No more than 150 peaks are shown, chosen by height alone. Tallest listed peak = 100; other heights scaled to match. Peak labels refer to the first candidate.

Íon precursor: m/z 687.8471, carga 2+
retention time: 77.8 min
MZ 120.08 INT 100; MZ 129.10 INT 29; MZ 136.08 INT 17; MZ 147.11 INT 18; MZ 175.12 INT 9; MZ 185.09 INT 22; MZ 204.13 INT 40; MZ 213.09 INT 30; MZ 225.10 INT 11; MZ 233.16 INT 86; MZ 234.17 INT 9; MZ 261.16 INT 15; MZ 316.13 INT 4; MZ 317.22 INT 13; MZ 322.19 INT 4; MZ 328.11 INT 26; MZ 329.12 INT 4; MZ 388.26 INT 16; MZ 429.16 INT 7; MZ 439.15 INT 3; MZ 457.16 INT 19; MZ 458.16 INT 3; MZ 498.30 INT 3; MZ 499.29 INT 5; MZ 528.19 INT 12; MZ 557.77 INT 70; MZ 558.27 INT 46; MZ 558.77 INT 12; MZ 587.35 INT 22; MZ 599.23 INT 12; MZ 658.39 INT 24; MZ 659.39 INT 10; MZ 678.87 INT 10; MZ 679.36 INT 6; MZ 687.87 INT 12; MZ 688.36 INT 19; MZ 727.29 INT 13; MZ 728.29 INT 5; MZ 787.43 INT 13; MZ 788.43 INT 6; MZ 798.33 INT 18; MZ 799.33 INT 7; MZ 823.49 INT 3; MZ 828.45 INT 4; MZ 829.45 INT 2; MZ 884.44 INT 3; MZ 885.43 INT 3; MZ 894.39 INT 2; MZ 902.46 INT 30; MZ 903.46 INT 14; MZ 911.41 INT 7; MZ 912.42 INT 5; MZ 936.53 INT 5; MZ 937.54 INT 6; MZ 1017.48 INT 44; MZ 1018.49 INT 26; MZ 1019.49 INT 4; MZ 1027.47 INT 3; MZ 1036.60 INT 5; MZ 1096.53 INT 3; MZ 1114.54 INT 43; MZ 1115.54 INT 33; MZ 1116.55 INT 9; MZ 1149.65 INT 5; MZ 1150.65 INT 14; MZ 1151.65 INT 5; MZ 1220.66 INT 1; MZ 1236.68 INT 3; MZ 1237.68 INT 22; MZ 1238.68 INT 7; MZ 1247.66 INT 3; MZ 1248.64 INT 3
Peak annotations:
120.08,immonium F
129.10,y_1-H2O+
147.11,y_1+
185.09,int PD-CO
204.13,y_2+
213.09,int PD
233.16,a_2+
234.17,a_2+ isotope
261.16,b_2+
317.22,y_3+
328.11,int PDD
329.12,int PDD isotope
388.26,y_4+
457.16,int PDDE
458.16,int PDDE isotope
499.29,y_5-NH3+
528.19,int PDDEA
557.77,y_11++
558.27,y_11++ isotope
558.77,y_11++ 2nd isotope
587.35,y_6+
599.23,int PDDEAA
658.39,y_7+
659.39,y_7+ isotope
787.43,y_8+
788.43,y_8+ isotope
902.46,y_9+
903.46,y_9+ isotope
1017.48,y_10+
1018.49,y_10+ isotope
1019.49,y_10+ 2nd isotope
1096.53,y_11-H2O+
1114.54,y_11+
1115.54,y_11+ isotope
1116.55,y_11+ 2nd isotope
Candidates:
#1 FLPDDEAAQALGK [high]
Modifications: none; Molecular formula: C61H95N15O21; Calculated mass: 1373.6827 Da; Mass error: -2.2 ppm; Backbone bonds with an ion: 10 of 12; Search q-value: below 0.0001; Observed mass: 1373.680 Da

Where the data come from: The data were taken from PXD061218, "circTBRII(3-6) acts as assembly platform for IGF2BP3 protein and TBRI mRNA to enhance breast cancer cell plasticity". Taxon: Homo sapiens. Sample conditions: strain: MDA-MB-231; material: cell lysate; extract: RNA pull-down with biotinylated antisense probe, on-bead tryptic digest. Proteins were digested with trypsin. Instrument: Orbitrap Exploris 480 (fragmentation by HCD).